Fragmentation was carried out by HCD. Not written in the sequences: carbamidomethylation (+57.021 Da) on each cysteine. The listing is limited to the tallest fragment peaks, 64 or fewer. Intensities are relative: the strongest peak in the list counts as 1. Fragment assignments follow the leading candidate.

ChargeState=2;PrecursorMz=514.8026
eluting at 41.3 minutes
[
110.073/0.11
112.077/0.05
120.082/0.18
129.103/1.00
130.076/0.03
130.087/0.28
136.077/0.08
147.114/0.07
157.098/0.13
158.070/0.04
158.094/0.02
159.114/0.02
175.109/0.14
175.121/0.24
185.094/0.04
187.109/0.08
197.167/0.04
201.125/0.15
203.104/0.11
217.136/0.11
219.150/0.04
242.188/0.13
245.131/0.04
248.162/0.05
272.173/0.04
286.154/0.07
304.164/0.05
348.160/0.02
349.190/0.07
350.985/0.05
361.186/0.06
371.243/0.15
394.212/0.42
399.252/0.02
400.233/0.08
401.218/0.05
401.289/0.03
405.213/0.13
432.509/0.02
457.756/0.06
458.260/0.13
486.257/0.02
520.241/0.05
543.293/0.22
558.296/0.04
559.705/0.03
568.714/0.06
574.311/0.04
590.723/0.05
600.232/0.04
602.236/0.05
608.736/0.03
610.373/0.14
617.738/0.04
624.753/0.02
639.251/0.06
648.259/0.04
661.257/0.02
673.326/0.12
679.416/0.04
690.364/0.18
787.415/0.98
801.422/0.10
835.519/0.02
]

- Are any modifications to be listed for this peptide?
  No, none to report.

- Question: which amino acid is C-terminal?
  Arginine, written R.

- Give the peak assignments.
  175.121 y1, 272.173 y2, 371.243 y3, 543.293 y5, 690.364 y6, 787.415 y7, 394.212 y7++, 458.260 y8++, 242.188 b2, 158.094 y1-NH3, 217.136 int PF-CO, 245.131 int PF, 120.082 imm. F

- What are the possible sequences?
  LKPFGDVPR
Probability correct: 0.99

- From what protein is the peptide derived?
  Glypican-4 (GPC4, O75487), residues 197 to 205; number of other genes with the same peptide: 1.

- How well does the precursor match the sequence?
  Computed m/z 514.7980, giving +8.9 ppm error.

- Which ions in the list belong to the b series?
  b2.

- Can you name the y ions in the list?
  y1, y2, y3, y5, y6, y7 and y8.